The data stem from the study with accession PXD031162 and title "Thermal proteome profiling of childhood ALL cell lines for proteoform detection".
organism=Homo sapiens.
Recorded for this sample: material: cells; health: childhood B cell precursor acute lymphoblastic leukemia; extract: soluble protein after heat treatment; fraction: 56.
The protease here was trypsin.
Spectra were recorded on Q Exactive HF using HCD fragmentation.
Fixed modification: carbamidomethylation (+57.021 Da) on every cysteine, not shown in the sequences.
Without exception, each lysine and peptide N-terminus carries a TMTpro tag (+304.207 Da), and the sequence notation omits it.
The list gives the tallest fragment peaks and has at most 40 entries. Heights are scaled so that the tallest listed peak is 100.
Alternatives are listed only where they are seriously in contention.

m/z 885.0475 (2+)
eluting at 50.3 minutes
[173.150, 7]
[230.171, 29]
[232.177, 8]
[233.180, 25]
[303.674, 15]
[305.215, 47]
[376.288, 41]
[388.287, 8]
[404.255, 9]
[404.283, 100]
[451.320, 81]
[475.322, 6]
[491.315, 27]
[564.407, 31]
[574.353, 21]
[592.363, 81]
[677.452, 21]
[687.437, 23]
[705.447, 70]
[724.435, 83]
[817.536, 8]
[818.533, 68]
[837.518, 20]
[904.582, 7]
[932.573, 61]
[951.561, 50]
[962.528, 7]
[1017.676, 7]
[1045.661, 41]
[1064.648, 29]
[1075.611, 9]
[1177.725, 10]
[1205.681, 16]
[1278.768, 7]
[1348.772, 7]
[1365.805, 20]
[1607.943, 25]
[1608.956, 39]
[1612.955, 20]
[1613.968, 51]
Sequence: VSTIINICLK
ID confidence: high, 99%
Elemental formula: C67[13C]14H143N15[15N]4O21S | Bond coverage: 9 of 9 | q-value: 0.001 | Protein: Cullin-associated NEDD8-dissociated protein 1 (CAND1, Q86VP6) | Protein positions: 294-303 | Neutral mass: 1768.080 Da | Specificity: one end was not made by the enzyme | Residues the ladder does not order: none
Assignments:
* 451.320 = y1
* 564.407 = y2
* 724.435 = y3
* 837.518 = y4
* 951.561 = y5
* 1064.648 = y6
* 1177.725 = y7
* 1278.768 = y8
* 1365.805 = y9
* 404.283 = b1
* 491.315 = b2
* 592.363 = b3
* 705.447 = b4
* 818.533 = b5
* 932.573 = b6
* 1045.661 = b7
* 1205.681 = b8
* 1348.772 = y9-NH3
* 574.353 = b3-H2O
* 687.437 = b4-H2O
* 376.288 = a1
* 677.452 = a4
* 904.582 = a6
* 305.215 = intact tag